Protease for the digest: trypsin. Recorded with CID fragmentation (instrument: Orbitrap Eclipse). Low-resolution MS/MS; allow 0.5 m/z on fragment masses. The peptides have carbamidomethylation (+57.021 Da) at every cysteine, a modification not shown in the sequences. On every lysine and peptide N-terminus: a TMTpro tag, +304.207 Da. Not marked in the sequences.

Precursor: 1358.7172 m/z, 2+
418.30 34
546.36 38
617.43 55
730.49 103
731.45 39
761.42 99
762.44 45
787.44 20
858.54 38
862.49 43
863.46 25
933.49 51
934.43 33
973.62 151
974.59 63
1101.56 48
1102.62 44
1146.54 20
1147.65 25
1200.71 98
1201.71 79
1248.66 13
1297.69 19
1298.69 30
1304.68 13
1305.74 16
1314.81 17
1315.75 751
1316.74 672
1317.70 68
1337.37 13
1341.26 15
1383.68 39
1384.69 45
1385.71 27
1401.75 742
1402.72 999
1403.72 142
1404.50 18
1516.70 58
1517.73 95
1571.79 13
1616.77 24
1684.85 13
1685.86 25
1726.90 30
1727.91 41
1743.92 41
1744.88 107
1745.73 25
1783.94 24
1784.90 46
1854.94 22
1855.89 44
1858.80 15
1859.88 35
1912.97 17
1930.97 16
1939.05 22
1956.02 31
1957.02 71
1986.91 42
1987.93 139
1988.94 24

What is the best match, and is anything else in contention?
LQAIGADQVDPGTNVATPVFDGAR (confidence 99%)

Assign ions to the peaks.
546.36 b2 | 617.43 b3 | 730.49 b4 | 731.45 b4 13C | 761.42 y7 | 762.44 y7 13C | 787.44 b5 | 858.54 b6 | 862.49 y8 | 863.46 y8 13C | 933.49 y9 | 934.43 y9 13C | 973.62 b7 | 974.59 b7 13C | 1101.56 b8 | 1146.54 y11 | 1200.71 b9 | 1201.71 b9 13C | 1297.69 b10-H2O | 1298.69 b10-NH3 | 1304.68 y13 | 1315.75 b10 | 1316.74 b10 13C | 1383.68 y14-H2O | 1384.69 y14-NH3 | 1385.71 y14-NH3 13C | 1401.75 y14 | 1516.70 y15 | 1684.85 b14 | 1726.90 y17-NH3 | 1743.92 y17 | 1783.94 b15 | 1854.94 b16 | 1912.97 y19-NH3 | 1939.05 b17-NH3 | 1956.02 b17 | 1986.91 y20

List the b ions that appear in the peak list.
b2, b3, b4, b5, b6, b7, b8, b9, b10, b14, b15, b16 and b17.